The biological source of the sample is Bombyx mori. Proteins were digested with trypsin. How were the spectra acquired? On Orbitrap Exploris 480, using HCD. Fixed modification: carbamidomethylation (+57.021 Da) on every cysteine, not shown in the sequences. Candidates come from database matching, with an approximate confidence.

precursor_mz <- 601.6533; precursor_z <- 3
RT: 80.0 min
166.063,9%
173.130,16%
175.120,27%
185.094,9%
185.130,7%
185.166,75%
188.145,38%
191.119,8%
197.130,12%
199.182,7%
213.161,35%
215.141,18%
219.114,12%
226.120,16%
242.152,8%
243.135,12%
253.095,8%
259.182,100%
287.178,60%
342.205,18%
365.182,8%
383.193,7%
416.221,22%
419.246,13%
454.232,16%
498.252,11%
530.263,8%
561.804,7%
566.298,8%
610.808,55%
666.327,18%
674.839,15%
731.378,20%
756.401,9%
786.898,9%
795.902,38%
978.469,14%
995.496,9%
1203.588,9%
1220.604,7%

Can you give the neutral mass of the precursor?
Neutral mass: 1801.938 Da; formula: (m/z − 1.00728) × 3.

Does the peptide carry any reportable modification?
No modifications to list.

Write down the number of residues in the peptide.
The peptide has 14 residues.

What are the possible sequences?
VIEIQPQPCYRPFR (0.99)

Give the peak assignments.
175.120 [y1], 185.166 [a2], 213.161 [b2], 215.141 [IE-CO internal], 226.120 [QP internal], 242.152 [IQ internal], 243.135 [IE internal], 342.205 [b3], 419.246 [y3], 498.252 [y7²⁺], 610.808 [y9²⁺], 666.327 [y10-NH3²⁺], 674.839 [y10²⁺], 731.378 [y11²⁺], 786.898 [y12-H2O²⁺], 795.902 [y12²⁺], 978.469 [y7-NH3], 995.496 [y7], 1203.588 [y9-NH3], 1220.604 [y9]

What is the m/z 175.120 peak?
For m/z 175.120, the assignment is y1: the last residue (R), charge 1+.

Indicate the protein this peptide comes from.
Uncharacterized protein (A0A8R2AJT1), residues 113 to 126.

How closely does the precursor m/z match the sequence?
Calculated m/z: 601.6505; error: +4.6 ppm.